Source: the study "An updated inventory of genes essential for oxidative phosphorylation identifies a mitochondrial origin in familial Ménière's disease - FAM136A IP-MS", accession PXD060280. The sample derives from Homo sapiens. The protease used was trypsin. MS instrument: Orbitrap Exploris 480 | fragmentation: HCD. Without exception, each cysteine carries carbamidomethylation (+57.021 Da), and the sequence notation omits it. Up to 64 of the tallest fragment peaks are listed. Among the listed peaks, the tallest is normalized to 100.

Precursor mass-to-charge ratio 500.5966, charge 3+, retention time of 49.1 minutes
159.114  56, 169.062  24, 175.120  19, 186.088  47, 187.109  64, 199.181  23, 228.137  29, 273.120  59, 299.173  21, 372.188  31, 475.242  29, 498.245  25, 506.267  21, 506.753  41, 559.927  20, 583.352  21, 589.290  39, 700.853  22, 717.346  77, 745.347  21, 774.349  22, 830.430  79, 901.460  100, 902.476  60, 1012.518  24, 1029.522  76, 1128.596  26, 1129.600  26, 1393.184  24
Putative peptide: VSGQVQALQNHYR
Estimated probability: 0.99
Other contenders: n/a
Error: +2.6 ppm | Explained intensity: 75% | Bonds covered: 10 of 12 | Protein match: DNA-directed RNA polymerase, mitochondrial (POLRMT, O00411) | Residues: 519-531
Peak identities: 175.120 is y1 | 475.242 is y3 | 589.290 is y4 | 717.346 is y5 | 830.430 is y6 | 901.460 is y7 | 1029.522 is y8 | 1128.596 is y9 | 700.853 is y12^2+ | 187.109 is b2 | 372.188 is b4 | 506.753 is y8-17^2+ | 159.114 is a2 | 186.088 is int(GQ) | 228.137 is int(QV) | 273.120 is int(SGQ) | 299.173 is int(VQA) | 1129.600 is y9 isotope